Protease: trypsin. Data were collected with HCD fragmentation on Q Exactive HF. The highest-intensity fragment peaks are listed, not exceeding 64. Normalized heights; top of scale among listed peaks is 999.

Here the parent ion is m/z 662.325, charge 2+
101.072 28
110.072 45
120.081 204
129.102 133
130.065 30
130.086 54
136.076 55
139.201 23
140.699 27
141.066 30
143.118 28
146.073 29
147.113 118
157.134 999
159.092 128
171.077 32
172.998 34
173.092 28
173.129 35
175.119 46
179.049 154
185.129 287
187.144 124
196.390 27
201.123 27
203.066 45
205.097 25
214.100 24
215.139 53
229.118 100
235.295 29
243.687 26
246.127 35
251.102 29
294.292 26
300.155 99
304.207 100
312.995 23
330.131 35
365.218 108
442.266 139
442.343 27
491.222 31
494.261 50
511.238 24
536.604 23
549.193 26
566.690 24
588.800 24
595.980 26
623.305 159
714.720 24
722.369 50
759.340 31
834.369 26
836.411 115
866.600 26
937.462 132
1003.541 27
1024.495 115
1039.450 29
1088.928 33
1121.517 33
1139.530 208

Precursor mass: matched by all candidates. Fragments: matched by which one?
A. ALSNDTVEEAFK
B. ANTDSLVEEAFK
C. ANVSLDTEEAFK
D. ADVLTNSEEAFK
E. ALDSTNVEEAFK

Answer: E
How many b and y ions does each candidate match? 7 for A, 5 for B, 4 for C, 4 for D and 11 for E.

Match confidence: firm
Matched peaks:
147.113 → y1
365.218 → y3
494.261 → y4
623.305 → y5
722.369 → y6
836.411 → y7
937.462 → y8
1024.495 → y9
1139.530 → y10
185.129 → b2
300.155 → b3
129.102 → y1-18
130.086 → y1-17
1121.517 → y10-18
157.134 → a2
201.123 → int. LD-28
203.066 → int. DS
229.118 → int. LD
330.131 → int. EEA
120.081 → immonium F